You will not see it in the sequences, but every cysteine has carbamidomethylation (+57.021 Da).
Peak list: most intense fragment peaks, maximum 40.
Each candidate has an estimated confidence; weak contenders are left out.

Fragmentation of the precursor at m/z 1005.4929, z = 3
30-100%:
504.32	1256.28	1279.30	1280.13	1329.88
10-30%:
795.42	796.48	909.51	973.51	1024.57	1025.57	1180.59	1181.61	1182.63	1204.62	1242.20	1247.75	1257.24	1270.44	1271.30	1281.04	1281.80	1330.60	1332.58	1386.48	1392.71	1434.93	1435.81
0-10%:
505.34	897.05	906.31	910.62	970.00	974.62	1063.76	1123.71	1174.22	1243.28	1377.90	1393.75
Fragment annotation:
* 504.32 = y4
* 795.42 = y7 +PGH
* 909.51 = y8 +N
* 1024.57 = y9 +D
* 1123.71 = y10 +V
* 1180.59 = y11 +G
* 1281.80 = y12 +T
* 906.31 = y16++
* 1063.76 = y19++ +SLD
* 1279.30 = y23++
* 1329.88 = y24++ +T
* 1386.48 = y25++ +L
* 1204.62 = b11
* 1332.58 = b12 +Q
* 1256.28 = b23++
* 1434.93 = b26++ +PFI
* 1392.71 = y13-NH3
* 897.05 = y16-H2O++
* 505.34 = y4 iso1
* 796.48 = y7 iso1
* 910.62 = y8 iso1
* 1025.57 = y9 iso1
* 1181.61 = y11 iso1
* 1393.75 = y13-NH3 iso1
Proposed sequence: DKLTPNGYSLDQCIQTGVDNPGHPFIK, firm
Modified residues: only the fixed ones; Chemical formula: C132H204N36O43S; Calculated monoisotopic mass: 3013.4604 Da; Precursor error: -1.2 ppm; Explained intensity: 68%; Bonds covered: 14 of 26; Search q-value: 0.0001; Source protein: Creatine kinase S-type, mitochondrial (CKMT2, P11009); Residues: 78-104; Species: Gallus gallus; Precursor neutral mass: 3013.457 Da; Stretches of unproven order: D1-K2, P5-Y8, S9-D11, C13-Q15, P21-H23, P24-I26

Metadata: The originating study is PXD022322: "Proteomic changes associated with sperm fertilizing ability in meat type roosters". Source organism: Gallus gallus. Conditions of this sample: material: spermatozoa. Enzymatic digestion was performed using trypsin. MS instrument: LTQ Orbitrap Velos. Fragment masses are of low resolution, good to about 0.5 m/z.